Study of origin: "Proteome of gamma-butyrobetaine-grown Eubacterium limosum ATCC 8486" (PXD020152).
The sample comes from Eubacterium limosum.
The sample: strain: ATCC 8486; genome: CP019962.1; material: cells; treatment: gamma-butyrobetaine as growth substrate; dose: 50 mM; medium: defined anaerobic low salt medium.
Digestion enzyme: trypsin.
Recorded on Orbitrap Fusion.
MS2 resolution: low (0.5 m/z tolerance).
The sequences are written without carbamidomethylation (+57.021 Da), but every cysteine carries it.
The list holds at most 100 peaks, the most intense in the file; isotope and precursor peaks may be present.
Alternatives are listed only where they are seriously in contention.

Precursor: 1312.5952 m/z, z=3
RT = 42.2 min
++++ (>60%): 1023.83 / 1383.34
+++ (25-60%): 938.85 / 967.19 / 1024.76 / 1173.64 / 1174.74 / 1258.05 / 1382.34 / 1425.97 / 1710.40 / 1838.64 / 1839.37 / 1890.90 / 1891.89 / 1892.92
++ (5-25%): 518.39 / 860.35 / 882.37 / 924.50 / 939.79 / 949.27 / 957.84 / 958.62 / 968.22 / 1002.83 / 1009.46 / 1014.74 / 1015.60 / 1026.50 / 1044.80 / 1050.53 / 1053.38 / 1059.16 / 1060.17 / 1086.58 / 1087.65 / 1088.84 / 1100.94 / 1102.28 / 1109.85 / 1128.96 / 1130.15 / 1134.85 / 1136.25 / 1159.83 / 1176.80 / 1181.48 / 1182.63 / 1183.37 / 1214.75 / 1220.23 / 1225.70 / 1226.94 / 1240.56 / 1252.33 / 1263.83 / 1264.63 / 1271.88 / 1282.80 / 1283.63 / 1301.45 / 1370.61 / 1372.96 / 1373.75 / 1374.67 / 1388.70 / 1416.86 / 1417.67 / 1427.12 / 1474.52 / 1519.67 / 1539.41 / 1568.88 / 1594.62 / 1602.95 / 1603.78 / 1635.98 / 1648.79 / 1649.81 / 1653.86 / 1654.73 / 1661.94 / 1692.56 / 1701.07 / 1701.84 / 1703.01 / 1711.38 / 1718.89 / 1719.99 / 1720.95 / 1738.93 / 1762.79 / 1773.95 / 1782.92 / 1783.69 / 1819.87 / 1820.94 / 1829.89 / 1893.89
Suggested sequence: LFEDGAEEVHEMMEDLGIATGSSDAQSPEGATIGSLIE - 90%
PTMs: none | Molecular formula: C165H259N41O66S2 | Explained intensity: 38% | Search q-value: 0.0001 | Protein match: Ubiquinone biosynthesis protein COQ7 (B2M23_19825, A0AAC9W4S5) | Position in protein: 83-120
Ions assigned: 518.39 y5; 860.35 y9; 938.85 b16++; 967.19 b17++; 1023.83 b18++; 1059.16 b19++; 1086.58 y11; 1109.85 b20++; 1128.96 b21-H2O++; 1173.64 y12; 1174.74 y12 iso1; 1181.48 b22++; 1282.80 b24++; 1301.45 y13; 1382.34 b26++; 1425.97 b27++; 1602.95 b31++; 1661.94 y17; 1718.89 y18; 1762.79 b15; 1773.95 y35++; 1819.87 y19; 1838.64 y36++ or b36++; 1890.90 y20; 1891.89 y20 iso1